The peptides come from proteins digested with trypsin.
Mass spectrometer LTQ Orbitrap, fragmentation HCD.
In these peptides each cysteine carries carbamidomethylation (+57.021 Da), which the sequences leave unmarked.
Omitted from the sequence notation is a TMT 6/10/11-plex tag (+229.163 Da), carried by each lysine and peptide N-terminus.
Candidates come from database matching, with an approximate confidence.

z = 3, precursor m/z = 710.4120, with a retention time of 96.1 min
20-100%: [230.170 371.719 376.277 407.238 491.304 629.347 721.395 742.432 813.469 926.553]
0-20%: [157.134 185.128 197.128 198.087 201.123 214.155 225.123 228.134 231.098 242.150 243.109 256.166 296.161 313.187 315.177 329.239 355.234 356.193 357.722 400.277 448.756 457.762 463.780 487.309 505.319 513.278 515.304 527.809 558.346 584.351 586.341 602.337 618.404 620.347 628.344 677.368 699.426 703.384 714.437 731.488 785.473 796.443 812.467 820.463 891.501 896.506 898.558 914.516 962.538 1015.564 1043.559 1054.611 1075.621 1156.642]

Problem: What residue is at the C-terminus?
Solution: K, that is, lysine.

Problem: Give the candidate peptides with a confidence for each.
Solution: VADNLAIQLAAVTEDK (almost certain, 99%)

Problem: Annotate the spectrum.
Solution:
376.277,y1
491.304,y2
620.347,y3
721.395,y4
820.463,y5
891.501,y6
962.538,y7
1075.621,y8
329.239,b1
400.277,b2
515.304,b3
629.347,b4
742.432,b5
813.469,b6
926.553,b7
1054.611,b8
602.337,y3-H2O
703.384,y4-H2O
796.443,b6-NH3
487.309,a3
714.437,a5
785.473,a6
898.558,a7
157.134,internal LA-CO
185.128,internal LA
201.123,internal VT
214.155,internal IQ-CO
228.134,internal NL
231.098,internal TE
242.150,internal IQ
256.166,internal LAA
313.187,internal AIQ
355.234,internal IQL
230.170,cleaved tag

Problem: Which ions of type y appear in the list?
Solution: y1, y2, y3, y4, y5, y6, y7 and y8.

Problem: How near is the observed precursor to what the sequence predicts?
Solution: With a calculated m/z of 710.4121, the error comes to -0.2 ppm.